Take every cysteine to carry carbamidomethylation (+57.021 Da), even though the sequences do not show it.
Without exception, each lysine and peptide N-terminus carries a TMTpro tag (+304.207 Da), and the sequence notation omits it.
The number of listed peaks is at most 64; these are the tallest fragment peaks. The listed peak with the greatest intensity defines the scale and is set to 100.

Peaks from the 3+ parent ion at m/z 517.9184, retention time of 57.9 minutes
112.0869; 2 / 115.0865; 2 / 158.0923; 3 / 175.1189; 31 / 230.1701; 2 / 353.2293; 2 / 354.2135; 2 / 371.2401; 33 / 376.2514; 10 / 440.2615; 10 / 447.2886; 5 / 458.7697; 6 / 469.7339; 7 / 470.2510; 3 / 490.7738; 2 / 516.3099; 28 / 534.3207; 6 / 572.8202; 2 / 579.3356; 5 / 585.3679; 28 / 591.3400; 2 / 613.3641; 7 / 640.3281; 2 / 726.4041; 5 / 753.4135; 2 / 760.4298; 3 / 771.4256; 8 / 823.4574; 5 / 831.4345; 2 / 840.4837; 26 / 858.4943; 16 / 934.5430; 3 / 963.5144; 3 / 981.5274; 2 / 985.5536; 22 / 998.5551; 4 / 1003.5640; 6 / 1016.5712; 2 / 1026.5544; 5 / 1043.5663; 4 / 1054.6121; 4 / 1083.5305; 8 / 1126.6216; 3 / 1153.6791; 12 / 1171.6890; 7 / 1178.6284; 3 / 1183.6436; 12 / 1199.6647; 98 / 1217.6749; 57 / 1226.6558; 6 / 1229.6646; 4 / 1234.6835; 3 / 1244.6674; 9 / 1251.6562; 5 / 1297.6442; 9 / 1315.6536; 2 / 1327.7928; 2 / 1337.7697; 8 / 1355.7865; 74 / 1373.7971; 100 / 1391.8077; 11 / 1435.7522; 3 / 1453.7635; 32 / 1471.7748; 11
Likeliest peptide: AAS[+79.9663]PFRS[+79.9663]PVR, 99%
Modified residues: phosphorylation on S3 and phosphorylation on S7; Molecular formula: C56[13C]7H105N17[15N]2O22P2; Precursor error: +0.1 ppm; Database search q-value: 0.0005; Species: Mus musculus; Neutral mass: 1550.733 Da
Explained peaks: imm(R-NH3) = 112.09 | y1-NH3+ = 158.09 | y1+ = 175.12 | y3-H2O+ = 353.23 | y3-NH3+ = 354.21 | y3+ = 371.24 | b1+ = 376.25 | y4-H3PO4+ = 440.26 | b2+ = 447.29 | b6-H3PO4++ = 458.77 | y7++ = 469.73 | b3-H3PO4+ = 516.31 | b4-H3PO4+ = 613.36 | b9-H3PO4++ = 640.33 | b5-H3PO4+ = 760.43 | y7-H3PO4+ = 840.48 | b7-H3PO4+ = 1083.53

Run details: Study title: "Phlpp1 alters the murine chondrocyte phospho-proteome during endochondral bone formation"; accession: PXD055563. Taxon: Mus musculus. Proteolysis was carried out with trypsin. Tandem mass spectra were obtained on Orbitrap Fusion Lumos.